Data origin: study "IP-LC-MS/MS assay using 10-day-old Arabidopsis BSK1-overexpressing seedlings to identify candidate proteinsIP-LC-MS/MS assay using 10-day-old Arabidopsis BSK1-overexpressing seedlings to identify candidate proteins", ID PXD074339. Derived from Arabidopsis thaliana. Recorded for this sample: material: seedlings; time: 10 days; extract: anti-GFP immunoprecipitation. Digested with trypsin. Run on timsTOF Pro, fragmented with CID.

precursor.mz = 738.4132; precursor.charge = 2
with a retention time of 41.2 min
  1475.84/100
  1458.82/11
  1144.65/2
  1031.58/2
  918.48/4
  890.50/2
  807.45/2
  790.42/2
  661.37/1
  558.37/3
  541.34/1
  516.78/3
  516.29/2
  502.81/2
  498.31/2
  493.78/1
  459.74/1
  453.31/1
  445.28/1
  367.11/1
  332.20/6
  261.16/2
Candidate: IRDLYEQLIANK
Confidence in the match: near certain, 99%
Runners-up: none in contention
Precursor error: -1.7 ppm; Cleavages seen: 7 of 11; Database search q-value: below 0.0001; Taxon: Arabidopsis thaliana; Measured neutral mass: 1474.812 Da; Order taken from the database: I1-L4, N11-K12
Matched peaks: 261.16 y2, 332.20 y3, 445.28 y4, 558.37 y5, 498.31 b4, 661.37 b5, 790.42 b6, 918.48 b7, 459.74 b7++, 1031.58 b8, 516.29 b8++, 1144.65 b9, 541.34 y5-NH3, 1475.84 precursor